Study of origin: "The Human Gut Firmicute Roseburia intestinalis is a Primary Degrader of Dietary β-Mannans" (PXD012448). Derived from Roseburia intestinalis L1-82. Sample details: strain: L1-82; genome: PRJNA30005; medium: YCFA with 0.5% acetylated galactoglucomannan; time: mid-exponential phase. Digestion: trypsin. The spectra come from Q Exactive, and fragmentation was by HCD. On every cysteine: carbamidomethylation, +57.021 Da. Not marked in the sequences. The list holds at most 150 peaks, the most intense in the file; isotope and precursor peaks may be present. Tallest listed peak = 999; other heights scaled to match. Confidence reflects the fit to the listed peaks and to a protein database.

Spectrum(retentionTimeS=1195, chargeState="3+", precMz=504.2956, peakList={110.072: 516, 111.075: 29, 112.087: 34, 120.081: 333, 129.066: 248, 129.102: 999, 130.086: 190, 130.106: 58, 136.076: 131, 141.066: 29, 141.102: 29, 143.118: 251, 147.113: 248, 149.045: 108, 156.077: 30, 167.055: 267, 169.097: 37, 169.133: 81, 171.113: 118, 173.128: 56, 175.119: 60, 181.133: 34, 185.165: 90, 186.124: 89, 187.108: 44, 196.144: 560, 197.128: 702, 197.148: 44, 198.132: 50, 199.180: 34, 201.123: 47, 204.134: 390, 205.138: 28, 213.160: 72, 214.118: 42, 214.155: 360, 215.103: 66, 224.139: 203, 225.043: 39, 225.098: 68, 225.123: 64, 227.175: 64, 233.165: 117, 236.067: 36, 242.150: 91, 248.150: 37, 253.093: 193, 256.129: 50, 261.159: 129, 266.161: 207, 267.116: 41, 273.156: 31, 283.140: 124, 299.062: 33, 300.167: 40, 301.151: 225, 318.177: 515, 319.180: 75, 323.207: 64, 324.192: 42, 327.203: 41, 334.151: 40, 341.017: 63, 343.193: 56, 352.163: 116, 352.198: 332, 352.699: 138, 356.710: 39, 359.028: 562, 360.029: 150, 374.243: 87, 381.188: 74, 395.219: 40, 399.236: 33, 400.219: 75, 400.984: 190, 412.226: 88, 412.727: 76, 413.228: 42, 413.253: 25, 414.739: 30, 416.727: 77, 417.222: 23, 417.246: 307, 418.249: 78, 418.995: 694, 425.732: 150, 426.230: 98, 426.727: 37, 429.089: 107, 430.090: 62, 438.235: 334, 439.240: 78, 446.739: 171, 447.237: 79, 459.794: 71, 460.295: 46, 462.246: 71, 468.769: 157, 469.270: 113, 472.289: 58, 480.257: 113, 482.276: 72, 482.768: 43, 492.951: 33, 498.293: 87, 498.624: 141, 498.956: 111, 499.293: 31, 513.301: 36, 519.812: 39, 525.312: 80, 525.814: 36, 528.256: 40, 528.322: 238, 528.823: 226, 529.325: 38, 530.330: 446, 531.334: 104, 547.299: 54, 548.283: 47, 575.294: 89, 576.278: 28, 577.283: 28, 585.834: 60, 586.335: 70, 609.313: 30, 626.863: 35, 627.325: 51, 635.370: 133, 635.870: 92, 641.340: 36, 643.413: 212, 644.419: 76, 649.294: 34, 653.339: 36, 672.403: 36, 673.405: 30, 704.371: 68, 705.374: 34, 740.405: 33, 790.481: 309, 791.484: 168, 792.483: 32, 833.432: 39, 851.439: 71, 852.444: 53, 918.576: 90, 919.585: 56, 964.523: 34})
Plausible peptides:
1) QIVDHKFILVNGK, probability 99%
Modified residues: none | Elemental formula: C70H115N19O18 | Calculated mass: 1509.8667 Da | Share of listed intensity explained: 62% | Bonds covered: 11 of 12 | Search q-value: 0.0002 | Protein: Small ribosomal subunit protein uS4 (rpsD, C7GCX6) | Residues: 107-119 | Organism: Roseburia intestinalis | Stretches of unproven order: Q1-I2
Interpreted peaks: [(147.113, "y1+"), (204.134, "y2+"), (318.177, "y3+"), (417.246, "y4+"), (530.330, "y5+"), (643.413, "y6+"), (790.481, "y7+"), (918.576, "y8+"), (459.794, "y8++"), (528.322, "y9++"), (585.834, "y10++"), (635.370, "y11++"), (242.150, "b2+"), (129.102, "y1-H2O+"), (130.086, "y1-NH3+"), (186.124, "y2-H2O+"), (187.108, "y2-NH3+"), (300.167, "y3-H2O+"), (301.151, "y3-NH3+"), (399.236, "y4-H2O+"), (400.219, "y4-NH3+"), (513.301, "y5-NH3+"), (519.812, "y9-NH3++"), (224.139, "b2-H2O+"), (225.123, "b2-NH3+"), (323.207, "b3-H2O+"), (324.192, "b3-NH3+"), (438.235, "b4-H2O+"), (575.294, "b5-H2O+"), (576.278, "b5-NH3+"), (704.371, "b6-NH3+"), (352.198, "b6-H2O++"), (851.439, "b7-NH3+"), (425.732, "b7-H2O++"), (964.523, "b8-NH3+"), (482.276, "b8-H2O++"), (482.768, "b8-NH3++"), (214.155, "a2+"), (498.293, "prec-H2O+++"), (498.624, "prec-NH3+++"), (185.165, "int IV-CO"), (199.180, "int IL-CO"), (213.160, "int IV"), (214.118, "int VN"), (215.103, "int VD"), (225.098, "int DH-CO"), (227.175, "int IL"), (233.165, "int FI-CO"), (253.093, "int DH"), (261.159, "int FI"), (266.161, "int HK"), (327.203, "int LVN"), (352.163, "int VDH"), (374.243, "int FIL"), (381.188, "int DHK"), (413.228, "int HKF"), (480.257, "int VDHK"), (528.256, "int DHKF"), (110.072, "H immonium"), (120.081, "F immonium"), (111.075, "H immonium M+1"), (130.106, "y1-H2O+ M+1"), (205.138, "y2+ M+1"), (319.180, "y3+ M+1"), (352.699, "b6-H2O++ M+1"), (418.249, "y4+ M+1"), (426.230, "b7-H2O++ M+1"), (426.727, "b7-H2O++ M+2"), (439.240, "b4-H2O+ M+1"), (460.295, "y8++ M+1"), (498.956, "prec-NH3+++ M+1"), (499.293, "prec-NH3+++ M+2"), (528.823, "y9++ M+1"), (529.325, "y9++ M+2"), (531.334, "y5+ M+1"), (586.335, "y10++ M+1"), (635.870, "y11++ M+1"), (644.419, "y6+ M+1"), (705.374, "b6-NH3+ M+1"), (791.484, "y7+ M+1"), (792.483, "y7+ M+2"), (852.444, "b7-NH3+ M+1"), (919.585, "y8+ M+1")]